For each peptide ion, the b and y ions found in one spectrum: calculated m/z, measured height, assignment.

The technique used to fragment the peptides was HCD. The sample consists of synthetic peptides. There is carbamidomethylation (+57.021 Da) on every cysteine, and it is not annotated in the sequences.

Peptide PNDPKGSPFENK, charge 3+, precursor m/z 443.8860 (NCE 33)
147.1128 (0.36) = y1, 212.1030 (0.24) = b2, 261.1557 (0.23) = y2, 317.6634 (0.16) = y5++, 327.1299 (1.00) = b3
390.1983 (0.17) = y3, 453.7376 (0.13) = y8++, 502.2640 (0.62) = y9++, 537.2667 (0.11) = y4, 634.3195 (0.24) = y5
721.3515 (0.12) = y6, 778.3730 (0.40) = y7, 906.4680 (0.10) = y8

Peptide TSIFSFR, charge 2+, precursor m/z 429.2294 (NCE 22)
175.1190 (0.02) = y1, 189.0870 (0.35) = b2, 278.6476 (0.01) = y4++, 302.1711 (0.07) = b3, 322.1874 (0.03) = y2
335.1896 (0.17) = y5++, 378.7056 (0.02) = y6++, 409.2194 (0.28) = y3, 449.2395 (0.01) = b4, 536.2715 (0.01) = b5
556.2878 (1.00) = y4, 669.3719 (0.62) = y5, 756.4039 (0.13) = y6

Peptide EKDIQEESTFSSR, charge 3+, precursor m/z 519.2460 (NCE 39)
175.1190 (0.35) = y1, 248.6293 (0.04) = y4++, 258.1448 (0.09) = b2, 262.1510 (0.19) = y2, 349.1830 (0.91) = y3
372.1821 (0.03) = b6++, 373.1718 (0.17) = b3, 480.2195 (0.07) = b8++, 486.2558 (0.05) = b4, 496.2514 (1.00) = y4
597.2991 (0.61) = y5, 604.2775 (0.01) = b10++, 614.3144 (0.07) = b5, 684.3311 (0.98) = y6, 743.3570 (0.04) = b6
813.3737 (0.22) = y7, 942.4163 (0.13) = y8

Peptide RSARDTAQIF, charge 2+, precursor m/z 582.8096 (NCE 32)
166.0863 (0.75) = y1, 244.1404 (0.03) = b2, 279.1703 (0.17) = y2, 293.6564 (0.79) = b5++, 344.1803 (0.13) = b6++
379.6988 (0.13) = b7++, 443.7281 (1.00) = b8++, 461.2431 (0.06) = y8++, 471.2786 (0.06) = b4, 478.2660 (0.06) = y4
500.2701 (0.83) = b9++, 579.3137 (0.08) = y5, 586.3056 (0.17) = b5, 886.4490 (0.06) = b8, 999.5330 (0.11) = b9
1008.5109 (0.20) = y9

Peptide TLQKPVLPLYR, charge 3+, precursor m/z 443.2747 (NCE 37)
175.1190 (0.24) = y1, 215.1390 (0.14) = b2, 274.6632 (0.14) = y4++, 338.1823 (0.20) = y2, 343.1976 (0.05) = b3
451.2664 (0.30) = y3, 471.2926 (0.01) = b4, 548.3191 (1.00) = y4, 568.3453 (0.04) = b5, 661.4032 (0.08) = y5
667.4138 (0.08) = b6, 760.4716 (0.03) = y6, 857.5244 (0.29) = y7

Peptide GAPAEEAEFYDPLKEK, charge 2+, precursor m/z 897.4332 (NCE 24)
129.0659 (0.01) = b2, 147.1128 (0.02) = y1, 226.1186 (0.03) = b3, 276.1554 (0.05) = y2, 297.1557 (0.03) = b4
404.2504 (0.04) = y3, 426.1983 (0.06) = b5, 517.3344 (0.01) = y4, 520.2766 (0.01) = y8++, 555.2409 (0.06) = b6
614.3872 (0.31) = y5, 620.3164 (0.01) = y10++, 626.2780 (0.05) = b7, 684.8377 (0.01) = y11++, 729.4141 (0.06) = y6
749.3590 (0.04) = y12++, 755.3206 (0.05) = b8, 784.8776 (0.01) = y13++, 833.4039 (1.00) = y14++, 868.9225 (0.02) = y15++
892.4775 (0.07) = y7, 902.3890 (0.04) = b9, 1039.5459 (0.08) = y8, 1065.4524 (0.02) = b10, 1168.5885 (0.07) = y9
1180.4794 (0.06) = b11, 1239.6256 (0.07) = y10, 1368.6682 (0.05) = y11, 1390.6161 (0.01) = b13, 1497.7108 (0.03) = y12
1518.7111 (0.01) = b14, 1568.7479 (0.02) = y13, 1647.7537 (0.01) = b15, 1665.8007 (0.01) = y14

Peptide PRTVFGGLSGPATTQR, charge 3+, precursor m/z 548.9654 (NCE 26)
175.1190 (0.05) = y1, 303.1775 (0.03) = y2, 337.1850 (1.00) = y6++, 358.1979 (0.09) = b7++, 365.6957 (0.36) = y7++
404.2252 (0.15) = y3, 409.2118 (0.20) = y8++, 414.7400 (0.15) = b8++, 454.2773 (0.05) = b4, 458.2560 (0.19) = b9++
465.7538 (0.02) = y9++, 486.7667 (0.15) = b10++, 505.2729 (0.35) = y4, 535.2931 (0.06) = b11++, 570.8116 (0.02) = b12++
576.3100 (0.26) = y5, 601.3456 (0.05) = b5, 658.3671 (0.06) = b6, 673.3628 (0.98) = y6, 715.3886 (0.69) = b7
730.3842 (0.56) = y7, 817.4163 (0.62) = y8, 828.4727 (0.53) = b8, 915.5047 (0.18) = b9, 972.5261 (0.36) = b10